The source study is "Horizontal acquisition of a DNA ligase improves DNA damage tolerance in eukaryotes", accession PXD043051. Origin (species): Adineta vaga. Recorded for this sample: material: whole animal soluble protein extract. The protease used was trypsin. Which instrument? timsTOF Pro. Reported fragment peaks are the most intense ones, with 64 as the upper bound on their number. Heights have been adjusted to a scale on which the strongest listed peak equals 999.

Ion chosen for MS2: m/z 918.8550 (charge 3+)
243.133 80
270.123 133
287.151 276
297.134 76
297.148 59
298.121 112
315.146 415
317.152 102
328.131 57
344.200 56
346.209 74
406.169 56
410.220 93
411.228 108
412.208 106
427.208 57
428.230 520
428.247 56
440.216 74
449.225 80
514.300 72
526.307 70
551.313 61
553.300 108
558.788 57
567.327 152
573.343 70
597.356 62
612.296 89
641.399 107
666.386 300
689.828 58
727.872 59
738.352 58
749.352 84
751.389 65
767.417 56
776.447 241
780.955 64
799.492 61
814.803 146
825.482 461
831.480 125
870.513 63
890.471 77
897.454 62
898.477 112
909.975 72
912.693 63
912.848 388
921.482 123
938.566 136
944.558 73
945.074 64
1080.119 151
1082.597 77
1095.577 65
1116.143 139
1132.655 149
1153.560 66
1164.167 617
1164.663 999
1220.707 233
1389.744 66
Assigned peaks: y3 +AQK at 346.209, y6 +PVV at 641.399, y8 +PS at 825.482, y9 +L at 938.566, y10 +H[Carbamidomethyl] at 1132.655, y14^2+ at 780.955, y15^2+ +T at 831.480, y17^2+ +LL at 944.558, y20^2+ +GDV at 1080.119, y22^2+ +PA at 1164.167, y22^3+ at 776.447, y23^2+ +L at 1220.707, b2 +QW at 315.146, b3 +L at 428.230, y4-NH3 at 428.247, b2-H2O at 297.134, b2-NH3 at 298.121, b3-H2O at 410.220, a2 at 287.151, precursor-H2O^3+ at 912.848, internal-PAGDV at 440.216, internal-PAGDVL at 553.300, y22^2+ isotope at 1164.663
Suggested sequence: QWLPAGDVLLTMIAIH[Carbamidomethyl]LPSPVVAQK
Confidence: 40%
Precursor neutral mass: 2753.543 Da